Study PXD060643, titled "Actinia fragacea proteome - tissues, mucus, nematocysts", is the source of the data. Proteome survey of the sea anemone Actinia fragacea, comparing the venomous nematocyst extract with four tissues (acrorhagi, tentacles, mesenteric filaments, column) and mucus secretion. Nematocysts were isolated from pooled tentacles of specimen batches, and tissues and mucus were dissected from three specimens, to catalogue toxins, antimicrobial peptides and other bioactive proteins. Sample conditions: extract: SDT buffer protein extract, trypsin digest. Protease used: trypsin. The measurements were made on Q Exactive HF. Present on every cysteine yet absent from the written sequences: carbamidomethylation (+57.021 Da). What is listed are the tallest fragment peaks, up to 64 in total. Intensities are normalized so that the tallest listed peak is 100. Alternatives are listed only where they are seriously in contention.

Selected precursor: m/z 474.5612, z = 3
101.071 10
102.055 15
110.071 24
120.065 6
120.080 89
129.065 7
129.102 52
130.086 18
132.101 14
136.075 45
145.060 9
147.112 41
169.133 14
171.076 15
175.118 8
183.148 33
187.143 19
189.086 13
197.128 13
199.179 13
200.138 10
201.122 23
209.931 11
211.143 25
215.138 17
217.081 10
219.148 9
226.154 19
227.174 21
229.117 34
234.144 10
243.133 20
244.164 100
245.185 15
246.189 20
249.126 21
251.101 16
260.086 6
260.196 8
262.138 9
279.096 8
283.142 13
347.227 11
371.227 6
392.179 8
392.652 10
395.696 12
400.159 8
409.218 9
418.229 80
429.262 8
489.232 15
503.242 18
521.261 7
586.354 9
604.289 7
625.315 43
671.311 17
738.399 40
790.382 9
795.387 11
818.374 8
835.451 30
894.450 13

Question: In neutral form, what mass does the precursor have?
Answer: 1420.662 Da, which is the difference m/z − 1.00728 multiplied by 3.

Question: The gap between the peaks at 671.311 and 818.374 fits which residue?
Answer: The match is phenylalanine (F): gap 147.063, residue mass 147.068.

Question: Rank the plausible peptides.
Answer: TGIHFDFTSGDPK, 0.99

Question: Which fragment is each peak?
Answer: 110.071 [imm(H)] | 120.080 [imm(F)] | 129.102 [y1-18] | 130.086 [y1-17] | 147.112 [y1] | 226.154 [y2-18] | 244.164 [y2] | 260.086 [int SGD] | 400.159 [int HFD] | 409.218 [b4] | 503.242 [y5] | 604.289 [y6] | 671.311 [b6] | 790.382 [a7] | 818.374 [b7]

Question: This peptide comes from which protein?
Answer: Plasminogen activator inhibitor 1 RNA-binding protein-like isoform X1 (LOC116301688, A0A6P8IIE3, Actinia tenebrosa), residues 331 to 343.

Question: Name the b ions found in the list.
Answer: b4, b6 and b7.

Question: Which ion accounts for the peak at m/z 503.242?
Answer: m/z 503.242 is identified as y5, representing the last 5 residues (SGDPK), charge 1+.

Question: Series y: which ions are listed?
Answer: y1, y2, y5 and y6.